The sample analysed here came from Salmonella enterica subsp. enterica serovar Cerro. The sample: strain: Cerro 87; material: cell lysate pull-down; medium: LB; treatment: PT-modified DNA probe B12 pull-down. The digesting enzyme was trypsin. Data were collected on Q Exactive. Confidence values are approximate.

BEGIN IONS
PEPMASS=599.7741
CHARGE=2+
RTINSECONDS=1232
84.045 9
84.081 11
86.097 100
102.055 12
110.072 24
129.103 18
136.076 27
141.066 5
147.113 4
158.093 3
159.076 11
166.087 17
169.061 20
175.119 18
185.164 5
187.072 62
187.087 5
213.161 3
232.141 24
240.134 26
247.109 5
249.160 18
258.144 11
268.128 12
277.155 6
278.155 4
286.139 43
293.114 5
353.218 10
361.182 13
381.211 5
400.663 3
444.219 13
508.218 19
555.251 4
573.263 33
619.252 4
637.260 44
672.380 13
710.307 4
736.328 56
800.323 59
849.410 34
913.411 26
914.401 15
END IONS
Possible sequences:
1. EGVLYEM[Oxidation]EGR (almost certain, 99%)
Calculated monoisotopic mass: 1197.5336 Da
Bonds covered: 8 of 9
Assigned peaks: 84.045 [E-H2O immonium] | 86.097 [L/I immonium] | 102.055 [a1] | 136.076 [Y immonium] | 158.093 [y1-NH3] | 159.076 [a2] | 169.061 [b2-H2O] | 175.119 [y1] | 185.164 [int. VL-CO] | 187.072 [b2] | 213.161 [int. VL] | 232.141 [y2] | 249.160 [int. LY-CO] | 258.144 [a3] | 268.128 [b3-H2O] | 277.155 [int. LY] | 286.139 [b3] | 293.114 [int. YE] | 361.182 [y3] | 381.211 [b4-H2O] | 400.663 [y6 2+] | 444.219 [y4-CH4SO] | 508.218 [y4] | 573.263 [y5-CH4SO] | 619.252 [y5-H2O] | 637.260 [y5] | 736.328 [y6-CH4SO] | 800.323 [y6] | 849.410 [y7-CH4SO] | 913.411 [y7]